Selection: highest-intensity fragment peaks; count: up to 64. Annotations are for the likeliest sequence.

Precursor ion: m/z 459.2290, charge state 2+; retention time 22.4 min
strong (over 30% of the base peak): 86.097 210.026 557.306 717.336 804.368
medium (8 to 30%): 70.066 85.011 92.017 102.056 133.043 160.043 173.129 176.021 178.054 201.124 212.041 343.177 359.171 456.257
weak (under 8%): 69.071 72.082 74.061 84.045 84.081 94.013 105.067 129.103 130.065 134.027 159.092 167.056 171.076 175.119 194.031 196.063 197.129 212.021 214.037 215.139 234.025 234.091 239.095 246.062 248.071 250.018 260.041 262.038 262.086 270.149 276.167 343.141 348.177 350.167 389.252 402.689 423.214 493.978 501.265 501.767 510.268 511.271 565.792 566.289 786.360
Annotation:
* 175.119 = y1 +R
* 343.177 = y3 +AN[-17.0265]
* 456.257 = y4 +I
* 557.306 = y5 +T
* 717.336 = y6 +C[+57.0215]
* 359.171 = y6++
* 804.368 = y7 +S
* 402.689 = y7++
* 201.124 = b2 +IS
* 270.149 = y5-H2O++
* 350.167 = y6-H2O++
* 786.360 = y7-H2O
* 343.141 = b3-H2O
* 173.129 = a2
* 197.129 = internal TI-H2O
* 215.139 = internal TI
* 234.091 = internal C[+57.0215]T-CO
* 248.071 = internal SC[+57.0215]
* 262.086 = internal C[+57.0215]T
* 74.061 = T immonium
* 86.097 = L/I immonium
* 133.043 = C(cam) immonium
Possible identities:
1. ISC[+57.0215]TIAN[-17.0265]R	75%
Observed mass: 916.443 Da

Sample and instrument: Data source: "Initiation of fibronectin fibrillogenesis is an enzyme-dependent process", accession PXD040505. Species of origin: Homo sapiens. The sample was digested using trypsin. MS/MS fragmentation: HCD.